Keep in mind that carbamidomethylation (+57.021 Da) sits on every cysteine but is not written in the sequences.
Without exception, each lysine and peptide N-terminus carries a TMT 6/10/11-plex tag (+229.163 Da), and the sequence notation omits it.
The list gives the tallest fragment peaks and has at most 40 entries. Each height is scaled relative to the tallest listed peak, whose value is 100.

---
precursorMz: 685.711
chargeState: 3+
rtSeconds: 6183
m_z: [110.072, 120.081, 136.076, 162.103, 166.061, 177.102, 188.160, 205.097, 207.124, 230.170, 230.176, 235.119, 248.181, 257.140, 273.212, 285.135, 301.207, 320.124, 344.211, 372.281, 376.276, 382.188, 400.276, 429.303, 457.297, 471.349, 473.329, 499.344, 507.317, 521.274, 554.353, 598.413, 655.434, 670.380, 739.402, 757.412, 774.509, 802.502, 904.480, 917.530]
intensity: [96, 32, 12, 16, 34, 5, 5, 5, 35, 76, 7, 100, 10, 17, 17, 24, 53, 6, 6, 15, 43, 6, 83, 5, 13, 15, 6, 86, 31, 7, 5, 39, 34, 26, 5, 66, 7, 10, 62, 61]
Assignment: AVVVGFDPHFSYMK (prob. 99%)
PTMs: only the fixed ones
Molecular formula: C92[13C]8H149N19[15N]2O23S
Intensity explained: 91%
Backbone bonds with an ion: 13 of 13
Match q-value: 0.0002
From protein: Glycerol-3-phosphate phosphatase (PGP, A6NDG6)
Organism: Homo sapiens
Observed mass: 2054.111 Da
Residues whose order the peaks leave open: none
Labelled peaks: 110.072 imm(H), 120.081 imm(F), 136.076 imm(Y), 177.102 GF-CO internal, 205.097 GF internal, 207.124 PH-CO internal, 230.170 cleaved tag, 235.119 PH internal, 257.140 HF-CO internal, 273.212 a1, 285.135 HF internal, 301.207 b1, 320.124 GFD internal, 372.281 a2, 376.276 y1, 382.188 PHF internal, 400.276 b2, 471.349 a3, 499.344 b3, 507.317 y2, 521.274 y6^2+, 598.413 b4, 655.434 b5, 670.380 y3, 739.402 y4-H2O, 757.412 y4, 774.509 a6, 802.502 b6, 904.480 y5, 917.530 b7

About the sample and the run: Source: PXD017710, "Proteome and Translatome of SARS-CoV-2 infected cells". The sample is from Homo sapiens. Experimental condition: run type: fraction series; material: cells; fraction: 8. Protein cleavage by trypsin. Recorded with HCD fragmentation (instrument: Q Exactive HF).